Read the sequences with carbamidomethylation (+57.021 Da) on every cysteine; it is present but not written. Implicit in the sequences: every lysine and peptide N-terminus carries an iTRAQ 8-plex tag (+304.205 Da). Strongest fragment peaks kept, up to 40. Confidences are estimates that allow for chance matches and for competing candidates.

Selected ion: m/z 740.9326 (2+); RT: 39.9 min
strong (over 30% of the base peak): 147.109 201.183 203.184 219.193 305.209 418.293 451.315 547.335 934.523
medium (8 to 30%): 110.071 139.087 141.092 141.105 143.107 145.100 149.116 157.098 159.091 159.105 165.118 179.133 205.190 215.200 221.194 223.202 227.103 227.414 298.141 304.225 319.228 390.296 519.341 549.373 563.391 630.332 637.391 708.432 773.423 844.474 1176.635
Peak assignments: y1+ 451.315; y2+ 637.391; y3+ 708.432; y5+ 934.523; b1+ 418.293; b2+ 547.335; b4+ 773.423; a1+ 390.296; a2+ 519.341; EP internal 227.103; immonium W 159.091; intact tag 305.209
Possible peptides:
1. LEPEAWK, probability 0.98
Mods: only the fixed ones
Molecular formula: C55[13C]14H109N15[15N]2O18
Cleavages seen: 5 of 6
Protein: Phosphatidylinositol transfer protein alpha isoform (PITPNA, A0A452FC08)
Location: 126-132
Precursor neutral mass: 1479.851 Da
Residues the ladder does not order: P3-E4

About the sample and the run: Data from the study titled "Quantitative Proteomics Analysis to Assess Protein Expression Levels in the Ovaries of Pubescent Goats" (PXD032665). The sample derives from Capra hircus. Conditions of this sample: strain: Anhui white goat; material: ovary; itraq mix: prepubertal and pubertal ovaries. The proteins were cleaved with trypsin. The mass spectrometer was Q Exactive HF.